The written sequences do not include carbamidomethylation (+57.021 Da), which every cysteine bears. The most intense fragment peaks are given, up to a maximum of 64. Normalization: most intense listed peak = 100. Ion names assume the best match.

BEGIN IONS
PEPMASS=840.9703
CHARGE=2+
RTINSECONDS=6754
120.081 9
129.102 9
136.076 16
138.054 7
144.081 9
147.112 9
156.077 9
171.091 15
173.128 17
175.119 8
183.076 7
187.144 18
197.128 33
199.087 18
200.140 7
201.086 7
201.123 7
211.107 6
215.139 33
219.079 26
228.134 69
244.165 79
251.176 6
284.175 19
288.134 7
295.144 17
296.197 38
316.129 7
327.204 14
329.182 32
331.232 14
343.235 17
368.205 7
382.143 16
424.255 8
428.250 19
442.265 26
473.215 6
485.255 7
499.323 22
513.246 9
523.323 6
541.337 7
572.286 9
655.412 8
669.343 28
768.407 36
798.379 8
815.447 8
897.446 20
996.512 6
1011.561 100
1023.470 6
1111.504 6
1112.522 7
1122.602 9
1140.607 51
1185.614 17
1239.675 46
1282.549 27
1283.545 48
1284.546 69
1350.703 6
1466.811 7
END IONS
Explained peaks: 147.112 y1; 244.165 y2; 343.235 y3; 499.323 y5; 655.412 y7; 815.447 y8; 1011.561 y10; 1140.607 y11; 1239.675 y12; 1466.811 y14; 215.139 b2; 442.265 b4; 541.337 b5; 129.102 y1-H2O; 1122.602 y11-H2O; 1350.703 y13-NH3; 197.128 b2-H2O; 296.197 b3-H2O; 424.255 b4-H2O; 523.323 b5-H2O; 187.144 a2; 173.128 TV-CO internal; 200.140 VQ-CO internal; 201.123 TV internal; 228.134 VQ internal; 327.204 VQV internal; 329.182 TVQ internal; 428.250 TVQV internal; 513.246 PVCGV internal
Top hit: ITVQVEPVCGVGVVPK (99%)
Mods: only the fixed ones
Chemical formula: C75H129N19O22S
Precursor mass error: -1.2 ppm
Cleavages seen: 10 of 15
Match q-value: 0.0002
Protein match: Phosphatidylinositol 4-phosphate 5-kinase type-1 gamma (Pip5k1c, O70161)
Position in protein: 573-588
Taxon: Mus musculus
Order not shown by the fragments: I1-T2, V3-Q4, P7-V8, G10-V11, G12-V13

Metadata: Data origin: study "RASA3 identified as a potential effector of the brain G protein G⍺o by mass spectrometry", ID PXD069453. Source species: Mus musculus. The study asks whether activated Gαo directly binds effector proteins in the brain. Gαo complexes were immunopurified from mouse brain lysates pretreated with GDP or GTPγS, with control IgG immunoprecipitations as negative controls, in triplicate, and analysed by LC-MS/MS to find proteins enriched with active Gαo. Enzyme used for proteolysis: trypsin. Instrument = Q Exactive Plus.